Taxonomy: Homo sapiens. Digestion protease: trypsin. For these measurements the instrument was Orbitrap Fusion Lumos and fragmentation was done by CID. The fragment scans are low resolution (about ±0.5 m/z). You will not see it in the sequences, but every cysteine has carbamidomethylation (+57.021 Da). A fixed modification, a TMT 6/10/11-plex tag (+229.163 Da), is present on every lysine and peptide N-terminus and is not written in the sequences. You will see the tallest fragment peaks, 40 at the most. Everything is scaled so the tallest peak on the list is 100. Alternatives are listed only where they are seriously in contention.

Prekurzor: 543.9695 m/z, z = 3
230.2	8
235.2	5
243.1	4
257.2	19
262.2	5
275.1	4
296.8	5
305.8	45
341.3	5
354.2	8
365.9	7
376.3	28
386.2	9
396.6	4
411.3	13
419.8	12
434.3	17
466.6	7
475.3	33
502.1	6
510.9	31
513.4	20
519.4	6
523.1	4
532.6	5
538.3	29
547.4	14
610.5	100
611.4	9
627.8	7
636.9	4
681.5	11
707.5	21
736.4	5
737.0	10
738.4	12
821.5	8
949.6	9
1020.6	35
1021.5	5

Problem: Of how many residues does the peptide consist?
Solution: 10 residues in total.

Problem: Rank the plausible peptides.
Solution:
* GFLCNQAPHK, 99%

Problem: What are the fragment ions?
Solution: y3 610.5, y3 2+ 305.8, b7 1020.6, b6 2+ 475.3, b7 2+ 510.9, prec-H2O 3+ 538.3, y1 376.3, b4 707.5, y2 513.4, y2 2+ 257.2, b2 434.3, b3 547.4, b5 2+ 411.3, y4 681.5, b6 949.6, y3 isotope 611.4, b4 2+ 354.2, b5 821.5, b9 2+ 627.8, a3 519.4, b7 isotope 1021.5, y4 2+ 341.3

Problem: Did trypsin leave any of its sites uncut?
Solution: It has none.

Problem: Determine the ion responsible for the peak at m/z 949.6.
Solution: The annotation at m/z 949.6 is b6, which stands for the first 6 residues (GFLCNQ), charge 1+.

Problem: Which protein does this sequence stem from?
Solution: DNA dC->dU-editing enzyme APOBEC-3G (APOBEC3G, Q9HC16), residues 240 to 249.